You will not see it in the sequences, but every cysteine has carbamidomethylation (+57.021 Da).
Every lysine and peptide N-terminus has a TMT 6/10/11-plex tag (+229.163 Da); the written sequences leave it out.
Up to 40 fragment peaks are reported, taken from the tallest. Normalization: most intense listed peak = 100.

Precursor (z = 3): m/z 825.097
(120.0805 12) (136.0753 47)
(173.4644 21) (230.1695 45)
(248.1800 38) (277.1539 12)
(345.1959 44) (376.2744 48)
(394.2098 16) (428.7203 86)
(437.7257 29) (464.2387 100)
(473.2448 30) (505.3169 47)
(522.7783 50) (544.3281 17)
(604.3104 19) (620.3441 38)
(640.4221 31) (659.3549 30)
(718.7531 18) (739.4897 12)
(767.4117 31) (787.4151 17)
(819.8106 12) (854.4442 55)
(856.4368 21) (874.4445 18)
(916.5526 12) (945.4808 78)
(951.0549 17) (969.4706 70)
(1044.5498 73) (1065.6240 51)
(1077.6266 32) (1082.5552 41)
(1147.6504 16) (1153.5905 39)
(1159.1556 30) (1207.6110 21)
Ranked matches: {"AATADQSAVYLAIDSFDEK": "high"}
Mods: only the fixed ones
Chemical formula: C104[13C]8H175N23[15N]2O37
Calculated monoisotopic mass: 2472.2790 Da
Intensity explained: 53%
Bonds covered: 15 of 18
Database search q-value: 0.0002
Organism: Chaetomium thermophilum
Neutral mass: 2472.269 Da
Matched peaks:
(120.0805 12) [Imm-F] (136.0753 47) [Imm-Y]
(173.4644 21) [unassigned] (230.1695 45) [cleaved tag]
(248.1800 38) [unassigned] (277.1539 12) [YL internal]
(345.1959 44) [unassigned] (376.2744 48) [y1]
(394.2098 16) [unassigned] (428.7203 86) [unassigned]
(437.7257 29) [unassigned] (464.2387 100) [unassigned]
(473.2448 30) [unassigned] (505.3169 47) [y2]
(522.7783 50) [unassigned] (544.3281 17) [b4]
(604.3104 19) [unassigned] (620.3441 38) [y3]
(640.4221 31) [unassigned] (659.3549 30) [b5]
(718.7531 18) [unassigned] (739.4897 12) [unassigned]
(767.4117 31) [y4] (787.4151 17) [b6]
(819.8106 12) [unassigned] (854.4442 55) [y5]
(856.4368 21) [b7-18] (874.4445 18) [b7]
(916.5526 12) [unassigned] (945.4808 78) [b8]
(951.0549 17) [unassigned] (969.4706 70) [y6]
(1044.5498 73) [b9] (1065.6240 51) [unassigned]
(1077.6266 32) [unassigned] (1082.5552 41) [y7]
(1147.6504 16) [unassigned] (1153.5905 39) [y8]
(1159.1556 30) [unassigned] (1207.6110 21) [b10]

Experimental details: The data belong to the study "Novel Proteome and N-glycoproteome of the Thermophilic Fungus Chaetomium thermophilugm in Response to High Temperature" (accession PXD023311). The sample originates from Thermochaetoides thermophila. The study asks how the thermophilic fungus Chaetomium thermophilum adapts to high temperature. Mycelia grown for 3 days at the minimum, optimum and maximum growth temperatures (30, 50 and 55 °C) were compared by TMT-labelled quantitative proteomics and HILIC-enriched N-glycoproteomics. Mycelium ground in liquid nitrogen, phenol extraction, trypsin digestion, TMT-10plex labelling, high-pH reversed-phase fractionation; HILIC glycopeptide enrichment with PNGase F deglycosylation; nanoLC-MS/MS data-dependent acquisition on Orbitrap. The sample: strain: CGMCC 3.17990; material: mycelium; medium: CCM medium; time: 3 days growth; temperature: 30, 50 and 55 °C mixed in one TMT set; fraction: 10. The digestion used trypsin. Tandem mass spectra were obtained on Q Exactive Plus by means of HCD fragmentation.